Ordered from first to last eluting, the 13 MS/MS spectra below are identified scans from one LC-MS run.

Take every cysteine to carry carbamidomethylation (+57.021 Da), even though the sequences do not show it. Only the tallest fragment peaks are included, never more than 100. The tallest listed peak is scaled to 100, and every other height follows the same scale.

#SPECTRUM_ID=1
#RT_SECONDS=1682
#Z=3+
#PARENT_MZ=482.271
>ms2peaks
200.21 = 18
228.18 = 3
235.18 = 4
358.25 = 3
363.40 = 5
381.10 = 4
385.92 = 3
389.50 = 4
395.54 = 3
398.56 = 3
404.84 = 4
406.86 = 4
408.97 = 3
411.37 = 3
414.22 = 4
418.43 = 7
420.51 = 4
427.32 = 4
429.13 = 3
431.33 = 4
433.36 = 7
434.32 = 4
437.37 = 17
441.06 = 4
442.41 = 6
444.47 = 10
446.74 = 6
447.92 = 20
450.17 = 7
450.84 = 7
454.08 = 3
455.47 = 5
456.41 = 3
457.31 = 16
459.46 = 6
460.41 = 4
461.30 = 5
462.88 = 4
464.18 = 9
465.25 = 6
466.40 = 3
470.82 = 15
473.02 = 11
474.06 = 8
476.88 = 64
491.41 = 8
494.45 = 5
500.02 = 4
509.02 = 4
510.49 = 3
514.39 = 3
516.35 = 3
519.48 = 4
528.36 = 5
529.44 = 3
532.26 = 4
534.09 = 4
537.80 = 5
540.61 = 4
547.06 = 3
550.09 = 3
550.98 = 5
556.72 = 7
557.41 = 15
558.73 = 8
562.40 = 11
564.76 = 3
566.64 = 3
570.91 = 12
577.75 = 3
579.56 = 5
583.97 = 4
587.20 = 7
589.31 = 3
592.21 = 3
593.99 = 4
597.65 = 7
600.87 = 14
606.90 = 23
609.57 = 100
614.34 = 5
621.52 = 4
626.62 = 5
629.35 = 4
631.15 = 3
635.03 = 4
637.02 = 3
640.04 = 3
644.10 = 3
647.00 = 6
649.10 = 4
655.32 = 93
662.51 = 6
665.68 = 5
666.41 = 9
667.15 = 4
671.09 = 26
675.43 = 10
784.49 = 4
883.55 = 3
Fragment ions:
  200.21 a2
  228.18 b2
  444.47 y12+++
  457.31 b4
  491.41 y4
  562.40 y5
  609.57 y11++
  784.49 b7
  883.55 b8
Ranking:
1. NITQRGNVAKTSR	0.99
PTMs: none
Order taken from the database: T3-Q4, R5-N7, K10-R13

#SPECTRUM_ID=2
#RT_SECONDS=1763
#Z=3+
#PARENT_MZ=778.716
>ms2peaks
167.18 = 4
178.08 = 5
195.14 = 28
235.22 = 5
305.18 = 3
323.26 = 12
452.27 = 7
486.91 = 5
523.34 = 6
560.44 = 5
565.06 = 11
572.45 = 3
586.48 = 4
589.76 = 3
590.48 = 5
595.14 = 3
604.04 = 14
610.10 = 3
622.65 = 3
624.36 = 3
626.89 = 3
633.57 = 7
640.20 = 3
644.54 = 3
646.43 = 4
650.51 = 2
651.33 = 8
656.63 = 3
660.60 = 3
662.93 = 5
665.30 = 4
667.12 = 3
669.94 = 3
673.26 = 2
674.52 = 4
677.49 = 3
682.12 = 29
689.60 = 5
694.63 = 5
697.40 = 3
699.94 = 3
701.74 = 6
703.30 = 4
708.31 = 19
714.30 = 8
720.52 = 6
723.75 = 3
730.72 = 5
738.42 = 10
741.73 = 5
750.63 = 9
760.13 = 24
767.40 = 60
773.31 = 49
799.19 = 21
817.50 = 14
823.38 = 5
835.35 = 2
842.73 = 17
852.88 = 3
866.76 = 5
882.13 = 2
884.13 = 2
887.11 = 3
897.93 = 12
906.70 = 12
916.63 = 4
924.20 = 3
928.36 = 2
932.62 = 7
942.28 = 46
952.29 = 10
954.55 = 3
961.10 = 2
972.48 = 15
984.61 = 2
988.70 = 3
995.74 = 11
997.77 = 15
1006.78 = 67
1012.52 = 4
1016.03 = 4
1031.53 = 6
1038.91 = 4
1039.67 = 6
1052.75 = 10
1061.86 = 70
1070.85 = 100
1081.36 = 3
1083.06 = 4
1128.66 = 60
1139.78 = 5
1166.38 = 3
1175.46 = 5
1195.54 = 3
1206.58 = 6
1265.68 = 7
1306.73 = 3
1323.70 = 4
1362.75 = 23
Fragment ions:
  167.18 a2
  195.14 b2
  305.18 b3-H2O
  323.26 b3
  452.27 b4
  523.34 b5
  560.44 y5
  565.06 y10++
  604.04 b11++
  633.57 y11++
  651.33 b6
  682.12 y12++
  714.30 y19+++
  738.42 b7
  750.63 y13++ or b14-H2O++
  799.19 y14++
  817.50 y7
  823.38 b15++
  835.35 b8
  842.73 y15++
  906.70 y16++
  932.62 y8
  942.28 y17++
  952.29 b17++
  972.48 b9
  997.77 y18-H2O++
  1006.78 y18++
  1031.53 y9
  1070.85 y19++
  1128.66 y10
  1206.58 b11
  1265.68 y11
  1362.75 y12
Ranking:
1. GHQEAQSPHPHPVDQEKTVGR	0.99
PTMs: none
Order taken from the database: G1-H2, T18-R21

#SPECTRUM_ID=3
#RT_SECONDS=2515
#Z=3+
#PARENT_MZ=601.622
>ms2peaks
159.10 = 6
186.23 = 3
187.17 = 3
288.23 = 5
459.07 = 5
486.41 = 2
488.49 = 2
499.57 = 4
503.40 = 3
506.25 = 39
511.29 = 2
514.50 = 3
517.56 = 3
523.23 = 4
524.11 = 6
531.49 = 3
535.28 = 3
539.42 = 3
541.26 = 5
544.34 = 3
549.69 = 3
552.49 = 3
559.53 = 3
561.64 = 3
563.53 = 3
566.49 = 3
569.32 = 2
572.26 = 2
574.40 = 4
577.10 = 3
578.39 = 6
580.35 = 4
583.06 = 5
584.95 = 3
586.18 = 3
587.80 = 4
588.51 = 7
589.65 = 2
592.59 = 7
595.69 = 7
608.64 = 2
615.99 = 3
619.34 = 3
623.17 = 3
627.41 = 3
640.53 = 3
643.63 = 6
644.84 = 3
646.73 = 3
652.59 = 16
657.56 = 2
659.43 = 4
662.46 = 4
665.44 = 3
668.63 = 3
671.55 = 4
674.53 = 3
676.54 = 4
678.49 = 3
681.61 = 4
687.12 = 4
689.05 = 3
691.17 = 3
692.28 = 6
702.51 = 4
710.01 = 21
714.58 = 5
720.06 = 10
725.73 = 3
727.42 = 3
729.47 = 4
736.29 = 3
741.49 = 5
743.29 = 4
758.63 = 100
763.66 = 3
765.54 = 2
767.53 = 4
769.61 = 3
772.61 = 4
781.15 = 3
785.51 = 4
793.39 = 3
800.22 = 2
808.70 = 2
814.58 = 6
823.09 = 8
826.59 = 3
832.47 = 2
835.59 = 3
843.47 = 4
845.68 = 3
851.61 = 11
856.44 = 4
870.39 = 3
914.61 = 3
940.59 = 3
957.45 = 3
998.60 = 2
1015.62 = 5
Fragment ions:
  159.10 b2
  506.25 y13+++
  652.59 y11++
  710.01 y12++
  823.09 y14++
  851.61 y15++
Ranking:
1. TGEPDEEEGTLRNSIR	0.99
PTMs: none
Order taken from the database: E6-R16

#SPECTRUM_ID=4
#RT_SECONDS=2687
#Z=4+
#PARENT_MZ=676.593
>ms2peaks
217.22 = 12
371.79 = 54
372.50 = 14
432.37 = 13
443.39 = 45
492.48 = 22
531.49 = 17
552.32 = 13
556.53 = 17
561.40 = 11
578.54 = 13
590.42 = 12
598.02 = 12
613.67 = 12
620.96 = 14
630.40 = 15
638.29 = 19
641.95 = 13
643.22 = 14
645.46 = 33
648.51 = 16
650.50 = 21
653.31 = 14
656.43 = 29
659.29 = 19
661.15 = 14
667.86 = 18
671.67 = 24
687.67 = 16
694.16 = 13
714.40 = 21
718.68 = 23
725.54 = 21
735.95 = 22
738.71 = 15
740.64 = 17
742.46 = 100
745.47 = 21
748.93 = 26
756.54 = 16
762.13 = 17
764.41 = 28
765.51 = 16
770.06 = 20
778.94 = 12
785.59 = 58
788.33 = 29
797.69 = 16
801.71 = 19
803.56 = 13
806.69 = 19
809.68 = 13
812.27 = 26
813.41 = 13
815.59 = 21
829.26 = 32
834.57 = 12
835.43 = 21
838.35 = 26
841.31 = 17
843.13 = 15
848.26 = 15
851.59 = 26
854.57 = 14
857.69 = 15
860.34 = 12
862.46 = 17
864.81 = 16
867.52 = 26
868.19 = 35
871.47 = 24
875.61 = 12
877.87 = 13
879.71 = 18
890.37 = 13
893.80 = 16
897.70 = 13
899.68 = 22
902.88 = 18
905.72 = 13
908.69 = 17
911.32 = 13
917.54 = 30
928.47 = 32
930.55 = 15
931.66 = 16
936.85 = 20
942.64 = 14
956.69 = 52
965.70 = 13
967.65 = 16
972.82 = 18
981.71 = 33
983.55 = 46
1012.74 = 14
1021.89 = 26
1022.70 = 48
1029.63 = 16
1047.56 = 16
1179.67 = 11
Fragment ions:
  371.79 y6++
  432.37 y3
  531.49 y4
  645.46 y5
  742.46 y6
  764.41 b16++
  829.26 b17-H2O++
  871.47 y7
  928.47 y8
  967.65 b10
  981.71 b20++
  1029.63 y9
Ranking:
1. VSSAPRGPSKASSITTFTGEPNVCPR	0.90
PTMs: only the fixed ones
Order taken from the database: V1-K10, A11-T16, C24-R26

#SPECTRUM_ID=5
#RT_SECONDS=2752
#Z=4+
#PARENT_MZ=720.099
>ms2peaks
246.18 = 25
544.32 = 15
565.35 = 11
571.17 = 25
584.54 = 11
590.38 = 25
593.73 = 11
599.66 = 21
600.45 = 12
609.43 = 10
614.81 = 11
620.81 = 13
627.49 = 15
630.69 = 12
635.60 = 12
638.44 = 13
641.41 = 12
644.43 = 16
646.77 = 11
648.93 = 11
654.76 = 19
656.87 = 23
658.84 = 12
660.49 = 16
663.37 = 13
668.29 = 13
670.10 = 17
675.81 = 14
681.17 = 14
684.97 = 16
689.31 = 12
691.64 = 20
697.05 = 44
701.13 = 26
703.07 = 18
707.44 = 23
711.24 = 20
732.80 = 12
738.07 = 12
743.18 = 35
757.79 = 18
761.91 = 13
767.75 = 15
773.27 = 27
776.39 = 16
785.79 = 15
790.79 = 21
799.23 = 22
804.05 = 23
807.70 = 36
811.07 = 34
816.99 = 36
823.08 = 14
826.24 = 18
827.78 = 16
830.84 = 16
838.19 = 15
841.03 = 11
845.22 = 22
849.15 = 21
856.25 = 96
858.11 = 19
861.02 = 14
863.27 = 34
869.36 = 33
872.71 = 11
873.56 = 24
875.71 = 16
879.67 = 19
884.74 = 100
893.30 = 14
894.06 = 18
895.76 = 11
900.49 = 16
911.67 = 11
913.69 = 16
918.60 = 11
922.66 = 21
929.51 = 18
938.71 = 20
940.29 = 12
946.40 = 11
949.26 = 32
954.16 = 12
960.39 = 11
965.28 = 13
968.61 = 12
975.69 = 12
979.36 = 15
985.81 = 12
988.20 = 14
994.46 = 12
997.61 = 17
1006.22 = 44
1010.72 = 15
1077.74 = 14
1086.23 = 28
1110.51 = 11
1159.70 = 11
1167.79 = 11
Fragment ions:
  246.18 a2
  544.32 b5
  697.05 b12++
  707.44 b6
  743.18 y13++
  807.70 y14++
  816.99 y21+++
  856.25 y15++
  884.74 y16++
  929.51 y8
  949.26 y17++
  1006.22 y18++
  1086.23 y19++
  1110.51 b9
  1167.79 y20++
Ranking:
1. CIGVNYCNEGPEGNDIRKTNVAQIR	0.90
PTMs: only the fixed ones
Order taken from the database: C1-V4, G13-R17, K18-R25

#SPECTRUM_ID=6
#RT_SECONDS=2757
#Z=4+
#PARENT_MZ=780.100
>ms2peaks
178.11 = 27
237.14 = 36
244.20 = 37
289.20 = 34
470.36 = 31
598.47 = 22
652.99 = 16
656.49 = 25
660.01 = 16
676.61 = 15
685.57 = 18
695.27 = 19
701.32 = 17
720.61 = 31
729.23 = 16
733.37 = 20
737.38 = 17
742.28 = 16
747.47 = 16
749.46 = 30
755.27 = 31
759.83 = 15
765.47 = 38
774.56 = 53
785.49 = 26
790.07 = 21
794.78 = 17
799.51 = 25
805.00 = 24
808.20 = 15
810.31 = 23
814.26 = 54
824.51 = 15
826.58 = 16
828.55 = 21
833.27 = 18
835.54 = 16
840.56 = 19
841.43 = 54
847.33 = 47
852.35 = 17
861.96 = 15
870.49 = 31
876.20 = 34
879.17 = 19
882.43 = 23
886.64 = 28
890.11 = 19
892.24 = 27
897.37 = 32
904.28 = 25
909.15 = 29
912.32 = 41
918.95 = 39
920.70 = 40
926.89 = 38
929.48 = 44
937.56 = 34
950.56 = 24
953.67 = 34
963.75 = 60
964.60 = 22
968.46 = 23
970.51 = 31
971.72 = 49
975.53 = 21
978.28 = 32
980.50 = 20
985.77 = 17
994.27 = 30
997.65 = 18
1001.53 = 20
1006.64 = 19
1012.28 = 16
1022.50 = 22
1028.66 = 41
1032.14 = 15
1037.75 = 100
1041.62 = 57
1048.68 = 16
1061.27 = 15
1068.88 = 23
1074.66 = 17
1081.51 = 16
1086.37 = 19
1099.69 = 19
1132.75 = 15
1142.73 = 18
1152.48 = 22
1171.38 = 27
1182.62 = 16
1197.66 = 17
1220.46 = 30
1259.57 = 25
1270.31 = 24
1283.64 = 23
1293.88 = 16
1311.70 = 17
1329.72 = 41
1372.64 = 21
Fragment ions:
  244.20 y2
  289.20 b2
  470.36 y4
  598.47 y5
  701.32 b14-H2O++
  774.56 b15++
  824.51 y7-NH3
  841.43 y7
  970.51 y8
  971.72 y17++
  1022.50 b10-NH3
  1041.62 y9
  1068.88 y19++
  1074.66 b20++
  1311.70 y11-H2O
  1329.72 y11
Ranking:
1. CQSGFTTAEGHGEGQIQCQAEGWKPEPK	0.99
PTMs: only the fixed ones
Order taken from the database: C1-Q2, S3-E9, G10-H11, G12-Q15, I16-Q17, C18-Q19, G22-W23, P25-E26, P27-K28

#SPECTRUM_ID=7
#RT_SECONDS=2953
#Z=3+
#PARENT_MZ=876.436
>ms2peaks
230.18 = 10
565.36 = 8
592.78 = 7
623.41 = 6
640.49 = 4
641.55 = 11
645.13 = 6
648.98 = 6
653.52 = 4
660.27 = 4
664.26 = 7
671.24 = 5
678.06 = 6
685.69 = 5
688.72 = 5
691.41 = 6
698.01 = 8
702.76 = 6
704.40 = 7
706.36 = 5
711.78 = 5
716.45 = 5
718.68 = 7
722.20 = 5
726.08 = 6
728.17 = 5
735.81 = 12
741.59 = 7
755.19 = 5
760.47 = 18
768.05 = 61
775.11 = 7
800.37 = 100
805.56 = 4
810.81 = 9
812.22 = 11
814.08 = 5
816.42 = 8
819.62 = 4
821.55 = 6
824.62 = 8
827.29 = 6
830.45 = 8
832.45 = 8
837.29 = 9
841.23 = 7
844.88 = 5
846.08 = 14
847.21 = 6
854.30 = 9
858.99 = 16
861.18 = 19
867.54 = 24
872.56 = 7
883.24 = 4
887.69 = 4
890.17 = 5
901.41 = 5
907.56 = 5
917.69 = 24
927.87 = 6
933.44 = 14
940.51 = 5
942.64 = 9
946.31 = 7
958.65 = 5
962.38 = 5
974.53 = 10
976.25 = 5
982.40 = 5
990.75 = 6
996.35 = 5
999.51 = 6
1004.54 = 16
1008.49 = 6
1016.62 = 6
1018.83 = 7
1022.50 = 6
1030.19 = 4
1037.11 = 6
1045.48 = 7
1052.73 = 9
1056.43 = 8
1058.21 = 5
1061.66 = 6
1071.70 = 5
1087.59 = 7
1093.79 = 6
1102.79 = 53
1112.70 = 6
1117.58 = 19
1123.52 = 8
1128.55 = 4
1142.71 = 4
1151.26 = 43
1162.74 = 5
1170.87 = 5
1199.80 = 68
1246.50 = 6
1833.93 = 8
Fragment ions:
  230.18 b2
  735.81 y12++ or y19+++
  768.05 y20+++
  800.37 y21+++
  812.22 y14++ or b15++
  867.54 b17-H2O++
  917.69 y16++
  933.44 y7
  1004.54 b9 or y8
  1061.66 b10
  1102.79 y19++
  1117.58 y9
  1151.26 y20++
  1199.80 y21++
  1833.93 y16
Ranking:
1. TQPPPCLPLGPSHKLAGNYYCTR	0.99
PTMs: only the fixed ones
Order taken from the database: T1-Q2, P5-L7, P8-G10, P11-K14, L15-A16, G17-R23

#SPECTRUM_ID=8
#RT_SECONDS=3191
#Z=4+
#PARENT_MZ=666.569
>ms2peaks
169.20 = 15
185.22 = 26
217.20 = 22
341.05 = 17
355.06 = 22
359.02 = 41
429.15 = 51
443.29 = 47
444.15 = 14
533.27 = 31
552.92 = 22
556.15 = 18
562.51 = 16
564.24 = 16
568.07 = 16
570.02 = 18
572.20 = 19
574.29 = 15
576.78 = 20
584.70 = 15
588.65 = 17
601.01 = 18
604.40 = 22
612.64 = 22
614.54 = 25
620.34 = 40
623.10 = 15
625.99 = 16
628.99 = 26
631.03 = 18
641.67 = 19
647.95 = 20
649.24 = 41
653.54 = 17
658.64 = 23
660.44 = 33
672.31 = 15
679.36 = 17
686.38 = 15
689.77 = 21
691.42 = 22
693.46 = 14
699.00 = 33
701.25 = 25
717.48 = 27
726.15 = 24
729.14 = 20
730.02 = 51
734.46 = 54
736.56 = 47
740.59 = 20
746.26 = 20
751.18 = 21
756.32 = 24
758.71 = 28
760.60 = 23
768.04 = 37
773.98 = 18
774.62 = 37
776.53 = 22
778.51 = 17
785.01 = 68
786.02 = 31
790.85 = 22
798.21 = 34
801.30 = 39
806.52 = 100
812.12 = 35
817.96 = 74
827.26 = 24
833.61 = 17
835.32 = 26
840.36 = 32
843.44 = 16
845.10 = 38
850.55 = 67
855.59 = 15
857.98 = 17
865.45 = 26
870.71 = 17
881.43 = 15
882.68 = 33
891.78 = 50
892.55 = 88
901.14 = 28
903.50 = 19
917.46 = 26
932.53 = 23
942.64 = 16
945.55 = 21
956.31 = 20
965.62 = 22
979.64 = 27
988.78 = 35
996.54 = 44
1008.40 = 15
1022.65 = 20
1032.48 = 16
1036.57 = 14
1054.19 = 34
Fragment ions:
  185.22 a2
  429.15 b4
  533.27 y5
  620.34 y6
  734.46 y7
  785.01 b15++
  801.30 b7
  817.96 y23+++
  881.43 y8
  903.50 y17++
  945.55 b9
  965.62 b18++
  996.54 y9
  1022.65 b19++
  1032.48 b10
Ranking:
1. IVTDRDTGSSKGFGFVDFNSAEDAK	0.99
PTMs: none
Order taken from the database: I1-V2, T3-D4, R5-T7, K11-F15, A21-K25

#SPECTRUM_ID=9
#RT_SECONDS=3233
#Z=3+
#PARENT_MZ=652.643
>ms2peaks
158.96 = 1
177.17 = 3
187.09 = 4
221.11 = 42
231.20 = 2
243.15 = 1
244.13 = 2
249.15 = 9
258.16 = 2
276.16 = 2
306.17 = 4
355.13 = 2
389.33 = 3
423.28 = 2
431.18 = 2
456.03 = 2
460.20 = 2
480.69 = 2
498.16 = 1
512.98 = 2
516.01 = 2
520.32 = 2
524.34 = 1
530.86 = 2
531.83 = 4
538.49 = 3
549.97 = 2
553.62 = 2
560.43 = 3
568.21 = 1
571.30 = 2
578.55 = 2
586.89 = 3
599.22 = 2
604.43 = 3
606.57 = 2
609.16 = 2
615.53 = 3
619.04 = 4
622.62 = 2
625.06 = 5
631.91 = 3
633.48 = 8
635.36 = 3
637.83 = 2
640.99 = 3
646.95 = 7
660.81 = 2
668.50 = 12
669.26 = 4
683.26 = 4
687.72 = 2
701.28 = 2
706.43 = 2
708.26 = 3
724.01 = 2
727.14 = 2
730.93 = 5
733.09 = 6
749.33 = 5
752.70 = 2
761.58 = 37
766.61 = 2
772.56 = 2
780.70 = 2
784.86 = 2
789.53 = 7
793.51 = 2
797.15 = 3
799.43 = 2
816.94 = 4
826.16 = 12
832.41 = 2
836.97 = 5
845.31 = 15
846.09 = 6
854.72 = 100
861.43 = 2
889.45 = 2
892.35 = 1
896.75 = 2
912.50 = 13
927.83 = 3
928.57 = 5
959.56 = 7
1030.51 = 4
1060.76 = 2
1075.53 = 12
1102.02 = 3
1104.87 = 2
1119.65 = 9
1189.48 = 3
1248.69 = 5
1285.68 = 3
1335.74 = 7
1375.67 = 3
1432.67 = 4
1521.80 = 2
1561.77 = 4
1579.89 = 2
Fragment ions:
  221.11 a2
  231.20 b2-H2O
  249.15 b2
  258.16 y2-H2O
  276.16 y2
  306.17 b3
  423.28 y3
  560.43 y9++
  625.06 y10++
  633.48 y5
  668.50 y11++
  708.26 b7
  733.09 y12++
  761.58 y13++
  772.56 y6-NH3
  789.53 y6
  816.94 y14-H2O++
  826.16 y14++
  845.31 y15-H2O++
  854.72 y15++
  959.56 y8
  1119.65 y9
  1248.69 y10
  1335.74 y11
  1521.80 y13
Ranking:
1. TFGEGESECGIRPLFEK	0.99
PTMs: only the fixed ones
Order taken from the database: T1-F2, G10-I11, P13-L14, E16-K17

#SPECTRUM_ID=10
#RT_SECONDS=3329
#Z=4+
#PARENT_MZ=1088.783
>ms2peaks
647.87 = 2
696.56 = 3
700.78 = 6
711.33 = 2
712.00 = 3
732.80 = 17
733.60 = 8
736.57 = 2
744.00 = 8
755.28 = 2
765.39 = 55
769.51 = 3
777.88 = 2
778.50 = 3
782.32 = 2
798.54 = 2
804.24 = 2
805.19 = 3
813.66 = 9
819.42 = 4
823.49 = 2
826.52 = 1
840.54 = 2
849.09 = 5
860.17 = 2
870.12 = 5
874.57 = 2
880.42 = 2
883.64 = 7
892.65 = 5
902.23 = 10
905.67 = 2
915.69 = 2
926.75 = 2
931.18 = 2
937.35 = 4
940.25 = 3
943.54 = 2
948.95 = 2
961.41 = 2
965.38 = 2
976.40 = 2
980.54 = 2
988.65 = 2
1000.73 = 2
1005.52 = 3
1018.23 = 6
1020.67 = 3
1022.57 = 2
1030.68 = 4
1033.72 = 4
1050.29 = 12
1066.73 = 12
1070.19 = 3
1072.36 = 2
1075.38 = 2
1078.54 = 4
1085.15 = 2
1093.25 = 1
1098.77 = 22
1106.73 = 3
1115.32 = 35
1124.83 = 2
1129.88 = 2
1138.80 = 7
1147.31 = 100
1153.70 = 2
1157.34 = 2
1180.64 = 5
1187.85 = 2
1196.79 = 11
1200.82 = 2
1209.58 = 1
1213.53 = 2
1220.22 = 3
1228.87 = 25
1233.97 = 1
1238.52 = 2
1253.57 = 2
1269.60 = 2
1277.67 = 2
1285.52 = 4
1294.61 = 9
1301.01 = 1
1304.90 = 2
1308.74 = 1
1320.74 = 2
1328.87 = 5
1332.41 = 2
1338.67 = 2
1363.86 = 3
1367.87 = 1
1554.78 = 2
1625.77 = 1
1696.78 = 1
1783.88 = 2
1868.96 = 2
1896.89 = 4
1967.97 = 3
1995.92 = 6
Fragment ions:
  696.56 b12++
  732.80 y21+++
  765.39 y22+++
  777.88 b13++
  813.66 b14++
  823.49 b7
  849.09 b15++
  902.23 y17++
  948.95 b17++
  1005.52 a9
  1033.72 b9
  1050.29 y20++
  1098.77 y21++
  1147.31 y22++
  1180.64 b10
  1228.87 y23++
  1269.60 y12-NH3
  1294.61 b11
  1328.87 y25++
  1896.89 b17
Ranking:
1. TDTVYRSPIM[Oxidation]NPYAASLYPPPQAPAANYPAAAARAPVM[Oxidation]CR	0.98
PTMs: oxidation on M10 and oxidation on M38
Order taken from the database: T1-S7, P8-I9, S16-L17, P21-A23, P24-R40

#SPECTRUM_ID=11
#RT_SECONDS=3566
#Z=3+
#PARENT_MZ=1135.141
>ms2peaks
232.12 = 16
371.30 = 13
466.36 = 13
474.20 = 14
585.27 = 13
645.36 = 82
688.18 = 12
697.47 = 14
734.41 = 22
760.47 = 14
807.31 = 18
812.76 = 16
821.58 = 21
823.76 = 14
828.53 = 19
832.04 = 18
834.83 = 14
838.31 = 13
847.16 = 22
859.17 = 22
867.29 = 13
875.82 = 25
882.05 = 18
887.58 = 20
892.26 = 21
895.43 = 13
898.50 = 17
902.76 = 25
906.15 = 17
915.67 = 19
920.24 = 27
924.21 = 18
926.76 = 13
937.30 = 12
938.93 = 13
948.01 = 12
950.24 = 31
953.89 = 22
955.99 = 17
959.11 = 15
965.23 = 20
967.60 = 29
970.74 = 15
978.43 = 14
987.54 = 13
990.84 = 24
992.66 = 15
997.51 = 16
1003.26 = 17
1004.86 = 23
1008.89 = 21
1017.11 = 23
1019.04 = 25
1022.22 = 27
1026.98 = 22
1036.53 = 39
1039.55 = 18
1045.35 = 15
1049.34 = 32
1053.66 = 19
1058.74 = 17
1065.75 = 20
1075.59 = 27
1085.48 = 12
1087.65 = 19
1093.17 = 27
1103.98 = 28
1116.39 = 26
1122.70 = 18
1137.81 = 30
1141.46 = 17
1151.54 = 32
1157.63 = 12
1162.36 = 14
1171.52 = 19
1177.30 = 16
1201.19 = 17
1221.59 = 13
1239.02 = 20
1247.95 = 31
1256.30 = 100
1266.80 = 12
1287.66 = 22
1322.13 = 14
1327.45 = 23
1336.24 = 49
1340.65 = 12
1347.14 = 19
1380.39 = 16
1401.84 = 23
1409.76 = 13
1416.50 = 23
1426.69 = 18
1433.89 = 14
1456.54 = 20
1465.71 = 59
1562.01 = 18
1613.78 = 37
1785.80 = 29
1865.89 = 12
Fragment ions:
  232.12 b2
  371.30 y3-NH3
  474.20 b4
  585.27 b5-NH3
  645.36 y5
  760.47 y6
  838.31 b14++
  950.24 y16++
  1049.34 y8
  1256.30 y21++
  1336.24 y22++
  1380.39 b23++
  1401.84 y23++
  1409.76 y11
  1465.71 y24++
  1613.78 y13
  1785.80 y15
Ranking:
1. ACNQQMCPINCQLGDFGSWSECDPCIKK	0.99
PTMs: only the fixed ones
Order taken from the database: A1-C2, N3-Q4, P8-Q12, F16-G17, S18-S20, E21-C22, P24-K28

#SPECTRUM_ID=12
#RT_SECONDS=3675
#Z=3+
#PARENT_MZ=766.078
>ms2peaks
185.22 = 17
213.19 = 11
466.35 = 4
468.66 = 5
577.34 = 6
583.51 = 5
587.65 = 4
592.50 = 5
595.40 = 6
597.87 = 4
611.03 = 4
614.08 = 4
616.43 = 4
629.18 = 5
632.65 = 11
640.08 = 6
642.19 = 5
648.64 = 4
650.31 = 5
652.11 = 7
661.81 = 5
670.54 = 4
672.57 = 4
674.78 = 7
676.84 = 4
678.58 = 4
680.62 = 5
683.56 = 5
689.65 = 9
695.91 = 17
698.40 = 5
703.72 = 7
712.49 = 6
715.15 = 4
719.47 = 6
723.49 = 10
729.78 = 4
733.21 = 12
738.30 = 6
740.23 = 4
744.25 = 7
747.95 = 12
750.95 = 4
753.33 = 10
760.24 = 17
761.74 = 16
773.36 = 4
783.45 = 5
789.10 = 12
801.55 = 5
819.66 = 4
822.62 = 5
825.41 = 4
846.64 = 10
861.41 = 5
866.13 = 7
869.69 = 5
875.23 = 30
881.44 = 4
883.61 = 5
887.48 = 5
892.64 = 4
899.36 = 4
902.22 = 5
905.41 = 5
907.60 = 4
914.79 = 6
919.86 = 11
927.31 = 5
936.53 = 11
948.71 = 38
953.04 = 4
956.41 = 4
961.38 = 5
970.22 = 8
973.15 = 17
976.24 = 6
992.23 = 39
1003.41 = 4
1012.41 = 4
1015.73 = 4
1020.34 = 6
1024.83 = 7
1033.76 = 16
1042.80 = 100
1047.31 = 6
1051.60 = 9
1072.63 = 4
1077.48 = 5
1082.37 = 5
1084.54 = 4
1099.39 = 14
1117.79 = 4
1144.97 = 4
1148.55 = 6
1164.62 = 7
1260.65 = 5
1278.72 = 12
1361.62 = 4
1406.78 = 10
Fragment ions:
  185.22 a2
  213.19 b2
  466.35 y4
  595.40 y5
  723.49 y6
  733.21 y20+++
  753.33 y13++
  760.24 precursor-H2O+++
  789.10 y14++
  822.62 y7
  846.64 y15++
  875.23 y16++
  936.53 y8
  948.71 y17++
  992.23 y18++
  1033.76 y19-H2O++
  1042.80 y19++
  1051.60 y9
  1099.39 y20++
  1164.62 y10
  1278.72 y11
  1406.78 y12
Ranking:
1. VLTSFGDAVKNLDNVKETFAK	0.99
PTMs: none
Order taken from the database: T18-K21

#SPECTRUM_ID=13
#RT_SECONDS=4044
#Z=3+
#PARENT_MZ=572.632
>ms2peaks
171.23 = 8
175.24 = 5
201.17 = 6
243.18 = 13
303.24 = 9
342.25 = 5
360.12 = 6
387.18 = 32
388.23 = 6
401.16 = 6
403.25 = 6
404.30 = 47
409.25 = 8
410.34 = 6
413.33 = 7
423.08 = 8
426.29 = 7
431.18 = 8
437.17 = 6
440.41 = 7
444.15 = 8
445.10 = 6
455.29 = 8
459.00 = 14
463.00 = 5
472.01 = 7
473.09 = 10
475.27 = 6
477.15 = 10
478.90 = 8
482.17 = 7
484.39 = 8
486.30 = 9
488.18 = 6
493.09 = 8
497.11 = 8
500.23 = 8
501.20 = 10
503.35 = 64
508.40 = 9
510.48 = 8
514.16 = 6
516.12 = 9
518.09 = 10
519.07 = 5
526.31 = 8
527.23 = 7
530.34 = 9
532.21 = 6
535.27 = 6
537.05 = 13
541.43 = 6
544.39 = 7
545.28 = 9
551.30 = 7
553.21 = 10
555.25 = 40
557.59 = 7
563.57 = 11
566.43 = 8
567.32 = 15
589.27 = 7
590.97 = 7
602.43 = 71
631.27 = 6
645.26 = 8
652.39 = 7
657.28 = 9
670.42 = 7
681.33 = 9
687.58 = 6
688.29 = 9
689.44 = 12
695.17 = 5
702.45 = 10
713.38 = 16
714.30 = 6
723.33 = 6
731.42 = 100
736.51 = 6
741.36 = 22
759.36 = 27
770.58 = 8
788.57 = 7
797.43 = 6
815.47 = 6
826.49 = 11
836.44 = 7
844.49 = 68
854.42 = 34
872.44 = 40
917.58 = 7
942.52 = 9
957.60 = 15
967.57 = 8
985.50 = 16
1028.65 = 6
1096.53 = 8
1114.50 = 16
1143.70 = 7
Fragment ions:
  171.23 b2
  175.24 y1
  303.24 y2
  404.30 y3
  426.29 b5-H2O
  444.15 b5
  486.30 y4-NH3
  503.35 y4
  545.28 a6
  555.25 b6-H2O
  602.43 y5
  688.29 b7
  713.38 y6-H2O
  714.30 y6-H2O M+1
  731.42 y6
  741.36 b8-H2O
  759.36 b8
  826.49 y7-H2O
  844.49 y7
  854.42 b9-H2O
  872.44 b9
  957.60 y8
  985.50 b10
  1028.65 y9
  1096.53 b11-H2O
  1114.50 b11
  1143.70 y10
Ranking:
1. GLGTDEDAIIEVVTQR	0.99
PTMs: none
Order taken from the database: G1-L2, G3-D5

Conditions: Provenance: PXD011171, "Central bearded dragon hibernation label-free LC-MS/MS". Sample from Pogona vitticeps. Proteins were cut into peptides with trypsin. Recorded on Orbitrap Fusion Lumos. Fragment tolerance: 0.5 m/z.